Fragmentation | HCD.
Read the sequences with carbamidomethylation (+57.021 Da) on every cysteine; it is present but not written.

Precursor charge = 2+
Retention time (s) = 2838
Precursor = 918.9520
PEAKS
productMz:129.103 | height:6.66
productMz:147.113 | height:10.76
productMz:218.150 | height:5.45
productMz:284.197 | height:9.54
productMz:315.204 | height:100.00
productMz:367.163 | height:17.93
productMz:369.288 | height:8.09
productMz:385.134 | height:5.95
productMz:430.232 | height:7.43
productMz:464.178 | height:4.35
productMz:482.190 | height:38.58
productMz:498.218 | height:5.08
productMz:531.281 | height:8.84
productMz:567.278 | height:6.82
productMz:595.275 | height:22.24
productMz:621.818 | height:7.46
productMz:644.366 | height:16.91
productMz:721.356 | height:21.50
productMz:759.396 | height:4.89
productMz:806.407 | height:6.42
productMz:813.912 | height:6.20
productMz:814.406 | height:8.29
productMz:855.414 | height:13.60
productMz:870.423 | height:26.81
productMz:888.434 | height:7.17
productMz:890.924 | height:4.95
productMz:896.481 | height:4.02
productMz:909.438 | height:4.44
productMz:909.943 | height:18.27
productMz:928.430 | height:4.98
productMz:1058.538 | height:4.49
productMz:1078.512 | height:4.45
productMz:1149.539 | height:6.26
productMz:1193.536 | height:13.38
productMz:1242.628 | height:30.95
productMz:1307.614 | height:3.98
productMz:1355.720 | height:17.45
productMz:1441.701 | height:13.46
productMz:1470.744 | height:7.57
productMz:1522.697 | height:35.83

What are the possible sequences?
PPGDDLPSGIEDITDPAK
ID confidence: secure

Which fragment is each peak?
[(129.103, "y1-H2O"), (147.113, "y1"), (218.150, "y2"), (315.204, "y3"), (367.163, "b4"), (385.134, "internal PGDD"), (430.232, "y4"), (464.178, "b5-H2O"), (482.190, "b5"), (498.218, "internal PGDDL"), (531.281, "y5"), (567.278, "a6"), (595.275, "b6"), (621.818, "y12++"), (644.366, "y6"), (759.396, "y7"), (870.423, "y17++"), (888.434, "y8"), (909.943, "precursor-H2O++"), (1058.538, "y10"), (1078.512, "b11"), (1193.536, "b12"), (1242.628, "y12"), (1355.720, "y13"), (1470.744, "y14"), (1522.697, "b15")]

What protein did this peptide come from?
Pre-mRNA-processing factor 39 (PRPF39, Q86UA1), residues 284 to 301.

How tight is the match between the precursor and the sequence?
The error is +5.7 ppm relative to the theoretical m/z of 918.9467.